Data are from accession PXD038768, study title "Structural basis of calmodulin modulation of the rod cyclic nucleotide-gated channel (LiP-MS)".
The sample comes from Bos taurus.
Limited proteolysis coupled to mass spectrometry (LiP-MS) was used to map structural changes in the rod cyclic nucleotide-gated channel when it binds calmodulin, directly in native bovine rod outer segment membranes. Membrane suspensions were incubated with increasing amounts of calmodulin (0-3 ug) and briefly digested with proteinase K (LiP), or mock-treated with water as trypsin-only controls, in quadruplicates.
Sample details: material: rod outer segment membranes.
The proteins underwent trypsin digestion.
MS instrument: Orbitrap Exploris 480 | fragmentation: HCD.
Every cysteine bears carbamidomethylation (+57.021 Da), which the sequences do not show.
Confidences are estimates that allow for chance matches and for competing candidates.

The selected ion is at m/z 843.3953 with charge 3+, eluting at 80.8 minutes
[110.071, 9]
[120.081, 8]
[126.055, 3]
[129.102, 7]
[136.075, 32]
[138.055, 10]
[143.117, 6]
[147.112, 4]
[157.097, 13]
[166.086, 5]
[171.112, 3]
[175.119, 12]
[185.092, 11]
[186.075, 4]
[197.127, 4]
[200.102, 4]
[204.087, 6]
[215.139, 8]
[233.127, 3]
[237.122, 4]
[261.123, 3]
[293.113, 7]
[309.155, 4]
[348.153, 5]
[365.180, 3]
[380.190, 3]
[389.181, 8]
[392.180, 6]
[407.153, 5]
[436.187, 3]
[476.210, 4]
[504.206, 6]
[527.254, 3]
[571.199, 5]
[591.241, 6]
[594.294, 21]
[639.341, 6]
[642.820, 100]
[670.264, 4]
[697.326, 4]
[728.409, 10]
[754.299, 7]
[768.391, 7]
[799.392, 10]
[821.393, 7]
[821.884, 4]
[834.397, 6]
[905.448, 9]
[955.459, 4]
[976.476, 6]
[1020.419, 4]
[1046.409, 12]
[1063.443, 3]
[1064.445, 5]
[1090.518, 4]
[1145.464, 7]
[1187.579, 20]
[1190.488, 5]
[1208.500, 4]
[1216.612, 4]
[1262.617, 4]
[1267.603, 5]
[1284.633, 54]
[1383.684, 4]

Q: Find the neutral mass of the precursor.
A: By the relation M = (m/z − 1.00728) × 3, M is 2527.164 Da.

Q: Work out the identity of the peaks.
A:
110.071 → H immonium
136.075 → Y immonium
157.097 → a2
175.119 → y1
185.092 → b2
197.127 → int. VP
233.127 → int. PY-CO
261.123 → int. PY
293.113 → int. YE
309.155 → int. PPN
348.153 → b3
380.190 → int. PPNA
389.181 → int. PYQ
392.180 → int. YEV
407.153 → int. YQD
476.210 → b4
504.206 → int. PYQD
571.199 → int. DYYE
591.241 → b5
594.294 → y10++
639.341 → y5
642.820 → y11++
754.299 → b6
768.391 → y6
905.448 → y7
976.476 → y8
1046.409 → b8
1090.518 → y9
1145.464 → b9
1187.579 → y10
1267.603 → y11-NH3
1284.633 → y11
1383.684 → y12

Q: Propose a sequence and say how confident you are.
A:
1. SPYQDYYEVVPPNAHETTYVR, very strong

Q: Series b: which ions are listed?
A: b2, b3, b4, b5, b6, b8 and b9.

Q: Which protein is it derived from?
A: Pleckstrin homology domain containing B1 (PLEKHB1, A0ABZ3NNR8), residues 246 to 266.

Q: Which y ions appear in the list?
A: y1, y5, y6, y7, y8, y9, y10, y11 and y12.

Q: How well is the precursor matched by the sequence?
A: The expected m/z is 843.3958, making the error -0.6 ppm.